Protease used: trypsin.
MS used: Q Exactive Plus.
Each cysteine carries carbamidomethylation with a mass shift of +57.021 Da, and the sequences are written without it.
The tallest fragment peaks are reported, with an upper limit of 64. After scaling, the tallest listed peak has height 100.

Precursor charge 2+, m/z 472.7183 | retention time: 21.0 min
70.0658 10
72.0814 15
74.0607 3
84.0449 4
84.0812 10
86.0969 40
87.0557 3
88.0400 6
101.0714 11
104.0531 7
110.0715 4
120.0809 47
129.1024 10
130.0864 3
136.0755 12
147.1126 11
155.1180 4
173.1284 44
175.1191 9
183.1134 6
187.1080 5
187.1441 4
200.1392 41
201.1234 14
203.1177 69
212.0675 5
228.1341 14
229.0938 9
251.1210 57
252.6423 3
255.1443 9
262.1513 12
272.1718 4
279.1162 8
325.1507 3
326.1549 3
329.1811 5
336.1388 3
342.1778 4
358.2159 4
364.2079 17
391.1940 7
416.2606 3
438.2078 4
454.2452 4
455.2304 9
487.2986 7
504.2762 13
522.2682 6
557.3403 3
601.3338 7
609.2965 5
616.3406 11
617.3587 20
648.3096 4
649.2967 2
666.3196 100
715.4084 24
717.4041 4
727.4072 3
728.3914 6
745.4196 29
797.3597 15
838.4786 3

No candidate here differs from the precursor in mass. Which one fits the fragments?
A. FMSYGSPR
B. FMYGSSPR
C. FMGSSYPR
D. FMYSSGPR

(C)
The matched b and y ions number 5 for A, 5 for B, 8 for C and 5 for D.

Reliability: almost certain
Identified fragments: 70.07 (imm. P); 104.05 (imm. M); 120.08 (imm. F); 136.08 (imm. Y); 175.12 (y1); 251.12 (a2); 255.14 (y2-17); 272.17 (y2); 279.12 (b2); 325.15 (y6-17^2); 336.14 (b3); 522.27 (y4); 609.30 (y5); 648.31 (y6-18); 649.30 (y6-17); 666.32 (y6); 797.36 (y7)